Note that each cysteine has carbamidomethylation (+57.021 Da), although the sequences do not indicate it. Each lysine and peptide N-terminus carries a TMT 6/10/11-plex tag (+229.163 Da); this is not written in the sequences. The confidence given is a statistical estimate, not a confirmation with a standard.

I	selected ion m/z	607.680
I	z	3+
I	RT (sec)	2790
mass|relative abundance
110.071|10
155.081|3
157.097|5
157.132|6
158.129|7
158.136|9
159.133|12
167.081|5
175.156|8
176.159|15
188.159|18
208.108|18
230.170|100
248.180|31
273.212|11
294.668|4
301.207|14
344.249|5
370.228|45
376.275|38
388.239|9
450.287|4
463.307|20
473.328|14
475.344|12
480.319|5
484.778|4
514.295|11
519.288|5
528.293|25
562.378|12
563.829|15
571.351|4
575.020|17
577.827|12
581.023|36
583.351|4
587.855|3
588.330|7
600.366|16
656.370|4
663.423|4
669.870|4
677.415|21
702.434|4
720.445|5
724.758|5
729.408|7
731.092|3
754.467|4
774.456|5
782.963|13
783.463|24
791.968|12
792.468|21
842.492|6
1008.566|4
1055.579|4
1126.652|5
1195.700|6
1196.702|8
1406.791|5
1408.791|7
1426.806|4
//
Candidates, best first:
1. AS(+79.97)PGKLEHSK (99%)
Elemental formula: C69[13C]12H137N17[15N]3O24P
Theoretical neutral mass: 1820.0166 Da
Explained intensity: 39%
Protein's organism: Homo sapiens
Precursor neutral mass: 1820.018 Da
Peptide ends: one end was not made by the enzyme
Order not shown by the fragments: P3-K5
Fragment ions:
y1+ 376.275
y2+ 463.307
y3+ 600.366
y4+ 729.408
y5+ 842.492
y8++ 677.415
b1+ 301.207
b2-H3PO4+ 370.228
a1+ 273.212
precursor-H3PO4+++ 575.020
int PGKLE 754.467
immonium H 110.071
intact tag 230.170

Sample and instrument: Species of origin: Homo sapiens. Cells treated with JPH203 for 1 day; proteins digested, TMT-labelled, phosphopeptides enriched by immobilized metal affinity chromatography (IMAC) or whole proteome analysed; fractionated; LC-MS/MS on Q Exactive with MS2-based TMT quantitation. Recorded for this sample: strain: KKU-213; material: biliary tract cancer cells; extract: IMAC phosphopeptide enrichment. Proteins were digested with trypsin. MS instrument: Q Exactive.